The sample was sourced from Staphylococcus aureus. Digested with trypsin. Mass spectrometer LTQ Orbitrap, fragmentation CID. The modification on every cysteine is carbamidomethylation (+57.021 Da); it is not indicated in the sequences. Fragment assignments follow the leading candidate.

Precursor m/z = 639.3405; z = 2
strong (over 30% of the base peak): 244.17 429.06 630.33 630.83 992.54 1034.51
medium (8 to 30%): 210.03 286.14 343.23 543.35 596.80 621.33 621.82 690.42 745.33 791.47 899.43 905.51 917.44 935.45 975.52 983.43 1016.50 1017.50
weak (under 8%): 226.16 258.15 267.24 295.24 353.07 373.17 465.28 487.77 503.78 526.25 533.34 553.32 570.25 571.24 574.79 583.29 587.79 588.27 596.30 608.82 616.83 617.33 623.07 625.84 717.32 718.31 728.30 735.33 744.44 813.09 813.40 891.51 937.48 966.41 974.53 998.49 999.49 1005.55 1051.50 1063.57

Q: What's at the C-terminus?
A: Lysine, written K.

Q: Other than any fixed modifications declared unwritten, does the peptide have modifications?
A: No reportable modification.

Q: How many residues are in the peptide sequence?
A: 12 residues in total.

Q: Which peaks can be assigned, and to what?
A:
| m/z | ion |
|---|---|
| 244.17 | y2 |
| 343.23 | y3 |
| 543.35 | y5 |
| 690.42 | y6 |
| 791.47 | y7 |
| 905.51 | y8 |
| 992.54 | y9 |
| 553.32 | y10++ |
| 286.14 | b3 |
| 373.17 | b4 |
| 588.27 | b6 |
| 735.33 | b7 |
| 935.45 | b9 |
| 1034.51 | b10 |
| 226.16 | y2-H2O |
| 974.53 | y9-H2O |
| 975.52 | y9-NH3 |
| 487.77 | y9-H2O++ |
| 570.25 | b6-H2O |
| 571.24 | b6-NH3 |
| 717.32 | b7-H2O |
| 718.31 | b7-NH3 |
| 917.44 | b9-H2O |
| 1016.50 | b10-H2O |
| 1017.50 | b10-NH3 |
| 258.15 | a3 |
| 630.33 | precursor-H2O++ |
| 630.83 | precursor-NH3++ |

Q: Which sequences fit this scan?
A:
- DGISNTFSIVPK: 99%

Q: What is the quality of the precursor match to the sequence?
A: With a calculated m/z of 639.3404, the error comes to +0.1 ppm.

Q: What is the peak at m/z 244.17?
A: m/z 244.17 is assigned as y2, that is, the last 2 residues (PK), charge 1+.

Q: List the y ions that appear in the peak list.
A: y2, y3, y5, y6, y7, y8, y9 and y10.